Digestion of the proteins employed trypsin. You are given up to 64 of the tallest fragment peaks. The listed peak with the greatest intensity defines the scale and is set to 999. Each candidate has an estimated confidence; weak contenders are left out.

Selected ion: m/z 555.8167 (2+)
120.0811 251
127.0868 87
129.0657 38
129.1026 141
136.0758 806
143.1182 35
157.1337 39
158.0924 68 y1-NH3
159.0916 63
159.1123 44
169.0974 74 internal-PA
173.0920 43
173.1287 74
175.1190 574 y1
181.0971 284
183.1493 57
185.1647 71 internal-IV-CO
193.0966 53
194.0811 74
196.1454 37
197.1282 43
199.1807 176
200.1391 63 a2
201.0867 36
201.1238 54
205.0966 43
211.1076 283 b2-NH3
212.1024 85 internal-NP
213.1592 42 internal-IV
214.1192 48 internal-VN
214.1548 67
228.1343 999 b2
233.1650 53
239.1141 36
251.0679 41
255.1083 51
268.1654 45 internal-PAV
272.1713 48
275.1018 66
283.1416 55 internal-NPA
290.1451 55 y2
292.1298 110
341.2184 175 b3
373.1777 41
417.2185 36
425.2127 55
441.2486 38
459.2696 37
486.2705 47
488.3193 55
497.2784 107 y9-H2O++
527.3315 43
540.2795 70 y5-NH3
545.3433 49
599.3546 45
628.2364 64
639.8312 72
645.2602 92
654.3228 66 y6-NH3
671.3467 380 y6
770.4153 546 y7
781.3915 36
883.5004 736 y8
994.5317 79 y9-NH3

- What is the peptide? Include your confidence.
  VQIVNPAVDR
Certainty: 99%
Close rivals: none in contention

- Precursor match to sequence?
  With a calculated m/z of 555.8169, the error comes to -0.4 ppm.

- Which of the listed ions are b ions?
  b2 and b3.

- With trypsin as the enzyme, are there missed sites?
  Missed sites: 0.

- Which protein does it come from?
  Dynein (PTSG_09935, F2UNK1, Salpingoeca rosetta), residues 396 to 405.